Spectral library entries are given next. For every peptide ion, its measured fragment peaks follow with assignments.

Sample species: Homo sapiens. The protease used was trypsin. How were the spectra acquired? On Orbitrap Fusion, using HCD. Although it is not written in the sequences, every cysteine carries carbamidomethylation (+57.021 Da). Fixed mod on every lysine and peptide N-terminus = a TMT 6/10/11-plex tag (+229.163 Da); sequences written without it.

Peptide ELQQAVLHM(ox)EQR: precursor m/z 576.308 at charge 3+
pico 175.118 intens. 30 y1
pico 226.270 intens. 16
pico 230.169 intens. 44 tag ion
pico 240.097 intens. 17
pico 248.180 intens. 15
pico 251.149 intens. 15 int LH
pico 300.681 intens. 48
pico 303.177 intens. 49 y2
pico 309.195 intens. 18
pico 321.691 intens. 25
pico 326.661 intens. 42 y5-CH4SO++
pico 358.659 intens. 19 y5++
pico 359.212 intens. 44 b1
pico 364.711 intens. 32
pico 376.276 intens. 36
pico 432.219 intens. 19 y3
pico 472.296 intens. 83 b2
pico 489.323 intens. 31
pico 505.227 intens. 24
pico 505.317 intens. 38
pico 513.305 intens. 26
pico 515.255 intens. 64 y4-CH4SO
pico 527.302 intens. 29
pico 557.324 intens. 18
pico 579.255 intens. 15 y4
pico 600.354 intens. 100 b3
pico 618.306 intens. 32
pico 642.374 intens. 20
pico 652.315 intens. 86 y5-CH4SO
pico 716.309 intens. 21 y5
pico 717.382 intens. 31
pico 728.413 intens. 78 b4
pico 765.398 intens. 69 y6-CH4SO
pico 799.449 intens. 100 b5
pico 829.388 intens. 13
pico 864.464 intens. 33 y7-CH4SO
pico 898.518 intens. 42 b6
pico 935.497 intens. 15 y8-CH4SO
pico 945.489 intens. 25
pico 1011.596 intens. 16 b7
Posterior probability: 99%

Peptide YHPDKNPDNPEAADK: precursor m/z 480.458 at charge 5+
pico 199.108 intens. 11 int PE-CO
pico 213.086 intens. 9 int PD
pico 223.154 intens. 9
pico 227.102 intens. 18 int PE
pico 230.170 intens. 44 tag ion
pico 240.660 intens. 11
pico 251.150 intens. 11
pico 251.652 intens. 16
pico 265.650 intens. 11 b2++
pico 327.130 intens. 12 int NPD
pico 342.698 intens. 10
pico 371.689 intens. 12 b4++
pico 376.275 intens. 79 y1
pico 393.232 intens. 23 b1
pico 395.899 intens. 9
pico 405.228 intens. 58 b6+++
pico 437.580 intens. 9 b7+++
pico 448.737 intens. 14
pico 475.594 intens. 11
pico 475.922 intens. 84 b8+++
pico 491.302 intens. 73 y2
pico 498.929 intens. 19
pico 502.297 intens. 11 a2
pico 504.604 intens. 25
pico 505.756 intens. 15
pico 508.260 intens. 27
pico 513.935 intens. 100 b9+++
pico 530.291 intens. 56 b2
pico 550.319 intens. 9 b5++
pico 562.338 intens. 41 y3
pico 607.339 intens. 31 b6++
pico 612.402 intens. 10
pico 633.376 intens. 49 y4
pico 684.387 intens. 11 int PDKN
pico 711.471 intens. 12
pico 713.380 intens. 16 b8++
pico 734.389 intens. 8
pico 770.402 intens. 17 b9++
pico 770.894 intens. 11
pico 804.526 intens. 8
Posterior probability: 99%

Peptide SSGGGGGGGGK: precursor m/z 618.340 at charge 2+
pico 173.149 intens. 7
pico 175.157 intens. 5
pico 188.159 intens. 8
pico 226.255 intens. 13
pico 226.288 intens. 10
pico 230.170 intens. 100 tag ion
pico 248.179 intens. 5
pico 289.207 intens. 12 a1
pico 317.202 intens. 29 b1
pico 376.281 intens. 6 y1
pico 404.234 intens. 15 b2
pico 433.297 intens. 7 y2
pico 461.256 intens. 7 b3
pico 489.272 intens. 5
pico 490.320 intens. 7 y3
pico 518.276 intens. 4 b4
pico 547.337 intens. 7 y4
pico 575.301 intens. 9 b5
pico 587.307 intens. 8
pico 604.355 intens. 7 y5
pico 609.337 intens. 14 p-H2O++
pico 632.320 intens. 7 b6
pico 661.374 intens. 10 y6
pico 689.339 intens. 7 b7
pico 718.398 intens. 12 y7
pico 775.422 intens. 13 y8
pico 803.379 intens. 6 b9
pico 832.446 intens. 16 y9
pico 860.406 intens. 6 b10
pico 878.419 intens. 13
pico 919.485 intens. 23 y10
pico 921.437 intens. 6
pico 1006.507 intens. 24
pico 1060.539 intens. 9
pico 1061.540 intens. 10
pico 1063.529 intens. 5
pico 1077.279 intens. 6
pico 1077.551 intens. 39
pico 1078.547 intens. 95
pico 1078.841 intens. 6
Posterior probability: 99%

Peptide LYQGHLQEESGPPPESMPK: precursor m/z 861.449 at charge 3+
pico 155.081 intens. 8 int GP
pico 195.112 intens. 6 int PP
pico 230.170 intens. 22 tag ion
pico 258.107 intens. 5 int QE
pico 314.134 intens. 6 int PES
pico 324.154 intens. 6 int PPE
pico 343.253 intens. 12 b1
pico 376.275 intens. 11 y1
pico 400.733 intens. 42
pico 414.731 intens. 58 b5++
pico 457.275 intens. 7
pico 459.247 intens. 7 y6++
pico 471.273 intens. 20 b6++
pico 473.327 intens. 100 y2
pico 479.786 intens. 10
pico 506.316 intens. 9 b2
pico 507.776 intens. 39 y7++
pico 521.306 intens. 7
pico 535.302 intens. 32 b7++
pico 556.301 intens. 9 y8++
pico 585.824 intens. 6
pico 599.821 intens. 20 b8++
pico 604.367 intens. 11 y3
pico 634.375 intens. 15 b3
pico 664.341 intens. 8 b9++
pico 691.397 intens. 55 b4
pico 698.848 intens. 5 b10-H2O++
pico 699.354 intens. 6 b10-H2O++ isotope
pico 727.366 intens. 11 b11-H2O++
pico 785.392 intens. 6
pico 800.460 intens. 19 a5
pico 820.441 intens. 8 y5
pico 828.455 intens. 39 b5
pico 913.556 intens. 5
pico 917.495 intens. 40 y6
pico 941.539 intens. 19 b6
pico 1014.546 intens. 39 y7
pico 1069.604 intens. 7 b7
pico 1111.602 intens. 10 y8
pico 1327.673 intens. 6 b9
Posterior probability: 99%

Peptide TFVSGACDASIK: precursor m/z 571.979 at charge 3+
pico 120.081 intens. 11 F immonium
pico 133.042 intens. 49 C(cam) immonium
pico 159.076 intens. 11 int AS
pico 226.260 intens. 19
pico 230.170 intens. 48 tag ion
pico 242.114 intens. 8
pico 248.181 intens. 9
pico 276.064 intens. 23 int CD
pico 323.689 intens. 14
pico 331.215 intens. 14 b1
pico 352.203 intens. 14
pico 376.274 intens. 100 y1
pico 382.190 intens. 8
pico 391.195 intens. 8 int FVSG
pico 452.218 intens. 10
pico 478.285 intens. 35 b2
pico 489.358 intens. 43 y2
pico 523.277 intens. 11
pico 576.390 intens. 57 y3
pico 577.352 intens. 33 b3
pico 610.314 intens. 9 y10-NH3++
pico 647.430 intens. 18 y4
pico 664.385 intens. 25 b4
pico 680.338 intens. 12
pico 697.338 intens. 11
pico 703.398 intens. 9 b5-H2O
pico 721.406 intens. 69 b5
pico 762.464 intens. 15
pico 764.448 intens. 19 a6
pico 780.383 intens. 11
pico 781.380 intens. 15
pico 792.444 intens. 44 b6
pico 798.391 intens. 10
pico 799.392 intens. 16
pico 870.431 intens. 14
pico 938.458 intens. 13
pico 939.452 intens. 35
pico 956.454 intens. 8
pico 957.467 intens. 20
pico 1067.502 intens. 9 b8
Posterior probability: 99%

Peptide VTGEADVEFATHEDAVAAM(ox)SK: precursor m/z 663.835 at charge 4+
pico 120.080 intens. 34 F immonium
pico 138.054 intens. 19
pico 223.152 intens. 14 y2-H2O++
pico 226.270 intens. 10
pico 230.170 intens. 33 tag ion
pico 239.114 intens. 10 int TH
pico 248.180 intens. 10
pico 273.676 intens. 10 y3-CH4SO++
pico 296.668 intens. 9 y3-H2O++
pico 305.674 intens. 11 y3++
pico 309.195 intens. 10
pico 329.237 intens. 12 b1
pico 348.186 intens. 12
pico 376.275 intens. 43 y1
pico 382.135 intens. 12 int HED
pico 445.295 intens. 11 y2-H2O
pico 453.173 intens. 9 int HEDA
pico 463.307 intens. 100 y2
pico 483.181 intens. 8 int THED
pico 515.762 intens. 8
pico 546.343 intens. 32 y3-CH4SO
pico 610.343 intens. 20 y3
pico 616.349 intens. 17 b4
pico 617.378 intens. 22 y4-CH4SO
pico 681.383 intens. 9 y4
pico 687.387 intens. 9 b5
pico 688.421 intens. 12 y5-CH4SO
pico 743.876 intens. 8 b12++
pico 802.413 intens. 52 b6
pico 808.390 intens. 15 b13++
pico 857.402 intens. 8
pico 865.906 intens. 84 b14++
pico 887.430 intens. 8
pico 901.428 intens. 62 b15++
pico 950.956 intens. 15 b16++
pico 1030.523 intens. 29 b8
pico 1177.594 intens. 12 b9
pico 1248.635 intens. 14 b10
pico 1249.623 intens. 9
pico 1349.672 intens. 15 b11
Posterior probability: 99%